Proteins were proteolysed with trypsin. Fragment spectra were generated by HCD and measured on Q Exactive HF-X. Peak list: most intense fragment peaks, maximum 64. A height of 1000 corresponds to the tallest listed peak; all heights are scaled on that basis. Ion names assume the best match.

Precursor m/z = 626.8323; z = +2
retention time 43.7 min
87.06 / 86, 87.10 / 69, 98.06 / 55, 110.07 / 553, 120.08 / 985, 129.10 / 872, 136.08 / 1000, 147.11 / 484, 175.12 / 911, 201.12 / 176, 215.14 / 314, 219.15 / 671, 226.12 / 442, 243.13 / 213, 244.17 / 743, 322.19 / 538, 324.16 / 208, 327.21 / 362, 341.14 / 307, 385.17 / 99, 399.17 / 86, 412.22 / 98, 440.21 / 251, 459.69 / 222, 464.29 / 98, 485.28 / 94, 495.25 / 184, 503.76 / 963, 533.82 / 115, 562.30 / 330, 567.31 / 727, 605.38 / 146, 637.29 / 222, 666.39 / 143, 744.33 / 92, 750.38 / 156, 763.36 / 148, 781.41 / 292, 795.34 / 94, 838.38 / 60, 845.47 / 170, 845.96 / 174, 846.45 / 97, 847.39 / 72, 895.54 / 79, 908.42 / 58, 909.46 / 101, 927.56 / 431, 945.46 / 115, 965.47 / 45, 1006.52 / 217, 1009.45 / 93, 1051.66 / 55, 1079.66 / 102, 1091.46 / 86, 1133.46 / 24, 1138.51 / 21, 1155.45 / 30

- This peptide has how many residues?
  The peptide is 11 residues long.

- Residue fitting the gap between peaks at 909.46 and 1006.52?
  The interval measures 97.06 and matches proline (P), residue mass 97.05.

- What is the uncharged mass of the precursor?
  Neutral mass: 1251.650 Da; formula: (m/z − 1.00728) × 2.

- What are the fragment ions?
  147.11 y(1); 244.17 y(2); 567.31 y(5); 781.41 y(7); 909.46 y(8); 1006.52 y(9); 503.76 y(9)^2+; 129.10 y(1)-18; 495.25 y(9)-17^2+; 219.15 a(2); 324.16 internal PPE; 341.14 internal PQD; 440.21 internal VPQD; 120.08 immonium F

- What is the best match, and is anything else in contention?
  FVPQDVPPEPK
Reliability: 0.99

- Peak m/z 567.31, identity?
  What appears at m/z 567.31 is y(5), namely the last 5 residues (PPEPK), charge 1+.